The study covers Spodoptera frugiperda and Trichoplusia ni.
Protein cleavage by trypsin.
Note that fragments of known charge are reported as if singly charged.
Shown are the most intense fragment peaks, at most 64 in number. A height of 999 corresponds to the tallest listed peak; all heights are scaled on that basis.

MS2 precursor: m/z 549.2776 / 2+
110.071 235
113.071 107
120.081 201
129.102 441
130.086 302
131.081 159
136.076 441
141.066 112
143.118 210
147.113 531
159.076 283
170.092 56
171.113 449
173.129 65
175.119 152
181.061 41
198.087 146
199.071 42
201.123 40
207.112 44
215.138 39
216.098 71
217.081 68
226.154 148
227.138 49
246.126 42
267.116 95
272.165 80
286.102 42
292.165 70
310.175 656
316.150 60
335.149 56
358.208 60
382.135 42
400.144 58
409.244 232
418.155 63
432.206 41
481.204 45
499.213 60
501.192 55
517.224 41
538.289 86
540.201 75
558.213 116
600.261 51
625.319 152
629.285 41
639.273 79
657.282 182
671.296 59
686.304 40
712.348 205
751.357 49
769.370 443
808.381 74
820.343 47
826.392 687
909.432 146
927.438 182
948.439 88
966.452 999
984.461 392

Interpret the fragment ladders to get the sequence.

The precursor at m/z 549.2776, charge 2+, has a neutral mass of 1096.541 Da.

y ions: C-terminus first, starting mass water plus a proton (19.018):
y1 147.113: +128.095 = K
y2 310.175: +163.062 = Y
y3 409.244: +99.069 = V
y4 538.289: +129.045 = E
y5 625.319: +87.030 = S
y6 712.348: +87.029 = S
y7 769.370: +57.022 = G
y8 826.392: +57.022 = G
y9 927.438: +101.046 = T
y10 984.461: +57.023 = G
End of the y ladder to MH+: 113.09 = L/I

The match is LGTGGSSEVYK (calculated mass 1096.540 Da). The steps do not tell L from I, so the letters chosen there are not shown by the ladders.

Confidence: 99%
Annotated peaks: 966.452 = y10-18 | 826.392 = y8 | 310.175 = y2 | 147.113 = y1 | 171.113 = b2 | 769.370 = y7 | 129.102 = y1-18 | 136.076 = immonium Y | 984.461 = y10 | 130.086 = y1-17 | 159.076 = GT internal | 409.244 = y3 | 143.118 = a2 | 712.348 = y6 | 927.438 = y9 | 131.081 = GT-28 internal | 625.319 = y5 | 909.432 = y9-18 | 198.087 = GTG-18 internal | 141.066 = GT-18 internal | 538.289 = y4 | 808.381 = y8-18 | 216.098 = GTG internal | 292.165 = y2-18 | 217.081 = SE internal | 316.150 = SEV internal | 671.296 = b8-18 | 751.357 = y7-18 | 199.071 = SE-18 internal